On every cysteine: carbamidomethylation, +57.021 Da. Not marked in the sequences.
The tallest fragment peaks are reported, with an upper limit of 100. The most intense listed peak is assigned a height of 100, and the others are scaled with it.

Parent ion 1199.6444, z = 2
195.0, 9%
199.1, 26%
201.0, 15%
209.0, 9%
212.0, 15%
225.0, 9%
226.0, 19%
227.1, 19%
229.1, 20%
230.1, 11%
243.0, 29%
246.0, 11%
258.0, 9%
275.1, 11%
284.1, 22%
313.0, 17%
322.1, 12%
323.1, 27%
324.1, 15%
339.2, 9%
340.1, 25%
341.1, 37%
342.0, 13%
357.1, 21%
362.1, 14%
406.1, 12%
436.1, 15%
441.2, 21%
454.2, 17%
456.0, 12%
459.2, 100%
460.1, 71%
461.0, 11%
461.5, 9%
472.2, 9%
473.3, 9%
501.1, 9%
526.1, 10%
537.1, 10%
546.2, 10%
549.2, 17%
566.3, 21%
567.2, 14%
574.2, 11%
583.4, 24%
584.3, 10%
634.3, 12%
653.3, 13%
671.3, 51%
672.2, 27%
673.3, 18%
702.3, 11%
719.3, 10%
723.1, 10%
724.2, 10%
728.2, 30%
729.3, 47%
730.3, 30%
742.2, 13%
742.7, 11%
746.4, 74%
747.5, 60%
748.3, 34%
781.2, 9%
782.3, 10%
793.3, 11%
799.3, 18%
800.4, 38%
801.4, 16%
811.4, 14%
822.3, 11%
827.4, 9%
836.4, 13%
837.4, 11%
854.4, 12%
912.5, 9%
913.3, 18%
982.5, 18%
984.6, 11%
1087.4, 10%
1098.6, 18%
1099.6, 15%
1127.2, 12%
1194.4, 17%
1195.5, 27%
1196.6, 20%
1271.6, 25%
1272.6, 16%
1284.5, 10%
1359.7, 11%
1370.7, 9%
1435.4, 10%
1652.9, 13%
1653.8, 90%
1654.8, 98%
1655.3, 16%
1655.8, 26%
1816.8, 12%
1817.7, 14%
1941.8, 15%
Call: LLNNKYPDAVATWLKPDPSQK
Assignment confidence: 99%
Chemical formula: C110H172N28O32 | Mass error: +2.1 ppm | Share of listed intensity explained: 30% | Cleavages seen: 12 of 20 | Precursor neutral mass: 2397.274 Da
Annotation: y2 (275.1) | y3 (362.1) | y4 (459.2) | y5 (574.2) | y6 (671.3) | y7 (799.3) | y8 (912.5) | y9 (1098.6) | y15 (1652.9) | b2 (227.1) | b3 (341.1) | b5 (583.4) | b6 (746.4) | b14^2 (800.4) | y6-H2O (653.3) | y7-NH3 (782.3) | b3-H2O (323.1) | b5-NH3 (566.3) | b6-H2O (728.2) | a2 (199.1) | b5 M+1 (584.3) | y6 M+1 (672.2) | y9 M+1 (1099.6)

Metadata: Protein digestion was performed with trypsin. Fragmented by HCD. Fragments were measured at unit resolution, so match them within 0.5 m/z.